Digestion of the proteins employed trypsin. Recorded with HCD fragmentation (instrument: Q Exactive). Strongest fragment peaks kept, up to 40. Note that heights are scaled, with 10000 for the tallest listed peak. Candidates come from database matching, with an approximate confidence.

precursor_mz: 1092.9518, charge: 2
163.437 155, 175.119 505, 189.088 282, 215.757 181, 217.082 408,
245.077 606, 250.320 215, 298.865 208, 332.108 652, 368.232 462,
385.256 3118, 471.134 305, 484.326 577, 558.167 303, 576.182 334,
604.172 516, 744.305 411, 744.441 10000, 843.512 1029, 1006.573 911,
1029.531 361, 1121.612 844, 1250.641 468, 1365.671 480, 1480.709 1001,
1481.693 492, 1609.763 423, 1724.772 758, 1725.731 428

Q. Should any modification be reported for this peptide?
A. No, nothing to report.

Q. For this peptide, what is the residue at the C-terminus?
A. Arginine (R)

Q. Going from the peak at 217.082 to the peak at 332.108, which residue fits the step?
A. The separation is 115.026, consistent with aspartate (D) at residue mass 115.027.

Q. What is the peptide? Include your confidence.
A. SEDEDEDDEDYVPYVPLR
Estimated confidence: 90%

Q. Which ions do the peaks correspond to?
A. 175.119 y1 +R, 385.256 y3 +PL, 484.326 y4 +V, 744.441 y6 +PY, 843.512 y7 +V, 1006.573 y8 +Y, 1121.612 y9 +D, 1250.641 y10 +E, 1365.671 y11 +D, 1480.709 y12 +D, 1724.772 y14 +DE, 217.082 b2 +SE, 332.108 b3 +D, 576.182 b5 +ED, 368.232 y3-NH3, 558.167 b5-H2O, 189.088 a2, 245.077 internal-ED

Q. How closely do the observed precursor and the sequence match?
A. The theoretical m/z is 1092.9582, which gives an error of -5.9 ppm.

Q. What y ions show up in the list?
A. y1, y3, y4, y6, y7, y8, y9, y10, y11, y12 and y14.